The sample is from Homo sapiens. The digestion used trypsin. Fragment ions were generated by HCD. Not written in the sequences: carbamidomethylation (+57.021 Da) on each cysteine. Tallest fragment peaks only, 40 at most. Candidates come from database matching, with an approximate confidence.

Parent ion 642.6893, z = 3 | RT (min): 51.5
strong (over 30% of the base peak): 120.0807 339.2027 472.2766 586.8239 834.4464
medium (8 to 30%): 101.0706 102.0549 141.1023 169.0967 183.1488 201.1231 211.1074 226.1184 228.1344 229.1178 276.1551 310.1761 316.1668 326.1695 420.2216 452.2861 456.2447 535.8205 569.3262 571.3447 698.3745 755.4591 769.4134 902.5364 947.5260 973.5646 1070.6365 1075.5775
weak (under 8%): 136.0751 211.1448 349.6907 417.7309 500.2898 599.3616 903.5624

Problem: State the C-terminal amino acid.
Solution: K, that is, lysine.

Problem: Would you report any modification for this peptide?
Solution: Yes. To be listed: acetylation on the N-terminus.

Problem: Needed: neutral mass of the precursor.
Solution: 1925.046 Da [(m/z − 1.00728) × 3].

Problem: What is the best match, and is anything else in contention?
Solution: (+42.01)-VSVQLEASPAFLAVPVEK
Probability: 99%

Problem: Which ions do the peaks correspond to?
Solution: y2 at 276.16 | y4 at 472.28 | y5 at 571.34 | y7 at 755.46 | y8 at 902.54 | y9 at 973.56 | y10 at 1070.64 | y10++ at 535.82 | b2 at 229.12 | b4 at 456.24 | b5 at 569.33 | b6 at 698.37 | b7 at 769.41 | b2-H2O at 211.11 | b3-H2O at 310.18 | a2 at 201.12 | int. PA-CO at 141.10 | int. PA at 169.10 | int. VQ at 228.13 | int. PAF at 316.17 | int. PVE at 326.17 | int. PAFLA at 500.29 | imm. Q at 101.07 | imm. E at 102.05 | imm. F at 120.08

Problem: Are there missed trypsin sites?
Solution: No missed cleavages.

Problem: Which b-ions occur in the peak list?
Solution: b2, b4, b5, b6 and b7.

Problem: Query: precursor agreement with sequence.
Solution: m/z (calc) = 642.6909; error = -2.5 ppm.